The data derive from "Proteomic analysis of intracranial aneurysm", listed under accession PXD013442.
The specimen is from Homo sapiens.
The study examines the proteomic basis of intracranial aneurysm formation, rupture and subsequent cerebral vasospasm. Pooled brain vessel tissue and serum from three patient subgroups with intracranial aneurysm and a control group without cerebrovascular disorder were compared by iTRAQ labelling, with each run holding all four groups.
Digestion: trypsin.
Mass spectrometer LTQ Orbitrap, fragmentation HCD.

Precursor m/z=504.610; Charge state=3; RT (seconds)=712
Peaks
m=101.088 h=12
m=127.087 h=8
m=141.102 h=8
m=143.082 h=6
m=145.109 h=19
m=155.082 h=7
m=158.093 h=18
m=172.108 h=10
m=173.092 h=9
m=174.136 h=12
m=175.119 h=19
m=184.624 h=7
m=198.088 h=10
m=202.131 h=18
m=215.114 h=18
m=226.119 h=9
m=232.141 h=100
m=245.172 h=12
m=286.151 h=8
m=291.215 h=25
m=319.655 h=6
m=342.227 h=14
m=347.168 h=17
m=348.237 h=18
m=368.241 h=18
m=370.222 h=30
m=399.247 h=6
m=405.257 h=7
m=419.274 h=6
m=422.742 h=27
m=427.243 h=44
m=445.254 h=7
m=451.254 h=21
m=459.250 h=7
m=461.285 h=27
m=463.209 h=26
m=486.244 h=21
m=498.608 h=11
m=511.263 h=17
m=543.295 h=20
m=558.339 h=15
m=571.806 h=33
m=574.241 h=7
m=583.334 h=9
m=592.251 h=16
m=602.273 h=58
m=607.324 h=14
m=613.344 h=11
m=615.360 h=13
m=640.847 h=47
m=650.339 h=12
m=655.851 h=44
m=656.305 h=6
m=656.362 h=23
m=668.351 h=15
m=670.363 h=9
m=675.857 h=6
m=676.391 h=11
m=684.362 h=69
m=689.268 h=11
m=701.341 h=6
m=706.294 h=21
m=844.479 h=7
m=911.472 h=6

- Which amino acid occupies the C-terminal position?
  Arginine [R].

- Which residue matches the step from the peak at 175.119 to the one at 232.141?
  Difference 57.022, in line with glycine (G) (residue mass 57.021).

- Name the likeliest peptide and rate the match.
  (itraq4)-GPAGPSGPAGK(itraq4)DGR (very high)

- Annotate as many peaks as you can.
  232.14 is y2, 640.85 is b12²⁺, 655.85 is y13²⁺, 427.24 is b4, 571.81 is y11²⁺, 370.22 is b3, 422.74 is y7²⁺, 451.25 is y8²⁺, 543.30 is y10²⁺, 175.12 is y1, 145.11 is whole tag, 202.13 is b1, 158.09 is y1-NH3, 215.11 is y2-NH3, 347.17 is y3, 668.35 is b7, 607.32 is y12²⁺, 342.23 is a3, 650.34 is b7-H2O, 174.14 is a1, 498.61 is precursor-H2O³⁺, 613.34 is internal PAGK(itraq4)D, 676.39 is y5, 670.36 is internal PAGK(itraq4)DG, 583.33 is b11²⁺, 226.12 is internal PAG, 127.09 is internal GP-CO, 155.08 is internal GP, 844.48 is y7, 445.25 is internal GK(itraq4)D, 399.25 is a4

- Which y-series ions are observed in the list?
  y1, y2, y3, y5, y7, y8, y10, y11, y12 and y13.

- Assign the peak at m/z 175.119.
  The peak at m/z 175.119 is assigned to y1, which represents the last residue (R), charge 1+.

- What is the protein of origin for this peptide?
  Collagen alpha-2(I) chain (COL1A2, P08123), residues 1054 to 1067.